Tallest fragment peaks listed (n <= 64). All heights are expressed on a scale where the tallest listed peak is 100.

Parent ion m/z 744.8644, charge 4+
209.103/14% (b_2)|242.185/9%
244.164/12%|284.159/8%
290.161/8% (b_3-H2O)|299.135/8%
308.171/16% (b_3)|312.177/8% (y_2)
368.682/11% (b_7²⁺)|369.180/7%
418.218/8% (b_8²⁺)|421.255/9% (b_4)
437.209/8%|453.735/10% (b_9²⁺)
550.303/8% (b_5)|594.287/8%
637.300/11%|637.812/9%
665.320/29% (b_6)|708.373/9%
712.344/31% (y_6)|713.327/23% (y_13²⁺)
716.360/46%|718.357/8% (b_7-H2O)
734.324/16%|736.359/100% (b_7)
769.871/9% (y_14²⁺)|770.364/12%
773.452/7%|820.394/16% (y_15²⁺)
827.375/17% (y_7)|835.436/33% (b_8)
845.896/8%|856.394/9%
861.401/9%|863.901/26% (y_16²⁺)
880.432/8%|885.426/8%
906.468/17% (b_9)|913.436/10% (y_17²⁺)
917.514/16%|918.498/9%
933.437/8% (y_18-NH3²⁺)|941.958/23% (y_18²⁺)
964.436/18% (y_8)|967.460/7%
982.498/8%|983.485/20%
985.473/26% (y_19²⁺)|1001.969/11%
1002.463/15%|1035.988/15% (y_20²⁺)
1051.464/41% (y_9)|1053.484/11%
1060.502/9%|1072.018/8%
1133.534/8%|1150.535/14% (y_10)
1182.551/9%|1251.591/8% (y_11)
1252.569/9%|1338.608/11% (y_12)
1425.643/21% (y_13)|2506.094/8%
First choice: HAVIEDAVATSGVSTLSSTVSHDSQNAHR [0.99]
Modified residues: none
Calculated mass: 2975.4333 Da
Error: -1.6 ppm
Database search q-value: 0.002
Protein match: mitogen-activated protein kinase kinase kinase (MAP3K5, A0A8C0M897)
Species: Canis lupus
Peptide ends: one end was not made by the enzyme
Stretches of unproven order: H1-A2, S24-A27, H28-R29

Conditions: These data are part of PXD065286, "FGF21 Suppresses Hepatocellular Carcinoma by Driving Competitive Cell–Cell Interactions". The material is from Canis lupus familiaris. Sample details: strain: MDCK; material: cells; genotype: FLAG-tagged ASK1 stable expression with tetracycline-inducible Scrib shRNA; extract: biotin switch, anti-FLAG immunoprecipitation of ASK1, trypsin digest. Protein digestion was performed with trypsin. The instrument used was Q Exactive.